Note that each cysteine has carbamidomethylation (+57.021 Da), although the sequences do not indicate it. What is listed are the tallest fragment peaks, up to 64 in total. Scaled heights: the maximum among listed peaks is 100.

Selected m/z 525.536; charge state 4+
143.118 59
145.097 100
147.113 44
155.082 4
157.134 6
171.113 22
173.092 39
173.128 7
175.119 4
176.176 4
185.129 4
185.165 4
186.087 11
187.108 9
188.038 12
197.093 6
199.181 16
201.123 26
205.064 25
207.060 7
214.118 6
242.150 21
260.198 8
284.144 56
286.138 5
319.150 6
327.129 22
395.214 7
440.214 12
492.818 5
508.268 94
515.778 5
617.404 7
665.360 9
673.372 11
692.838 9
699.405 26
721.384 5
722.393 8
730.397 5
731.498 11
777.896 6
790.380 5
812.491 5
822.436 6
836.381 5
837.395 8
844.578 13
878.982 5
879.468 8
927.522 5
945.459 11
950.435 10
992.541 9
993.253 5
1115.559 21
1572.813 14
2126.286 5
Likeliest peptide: TAGIALGHVGHSADLPNDILK (90%)
Calculated mass: 2098.1171 Da
From protein: TOG domain-containing protein (gcn-1, B3CJ34)
Species: Caenorhabditis elegans
Observed mass: 2098.115 Da
Residues whose order the peaks leave open: T1-A2, G3-I4, A5-L6, G7-A13, P16-I19
What each peak is:
y1: 147.11
y2: 260.20
y6: 699.41
y7: 812.49
y8: 927.52
y15: 1572.81
y17^2: 878.98
b2: 173.09
y15-H2O^2: 777.90
b2-H2O: 155.08
a2: 145.10
int AGI: 242.15
int PND: 327.13
int DLPN: 440.21

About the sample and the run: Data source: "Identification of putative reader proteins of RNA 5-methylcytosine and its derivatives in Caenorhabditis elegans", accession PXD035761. The sample was taken from Caenorhabditis elegans. Recorded for this sample: material: whole worm lysate, RNA bait pulldown; time: gravid adult; medium: NGM plates with E. coli HB101. The enzyme used for digestion was trypsin. Measurements were performed with Q Exactive as the instrument. Processing: isotope clusters collapsed and converted to charge 1; other peaks left as measured.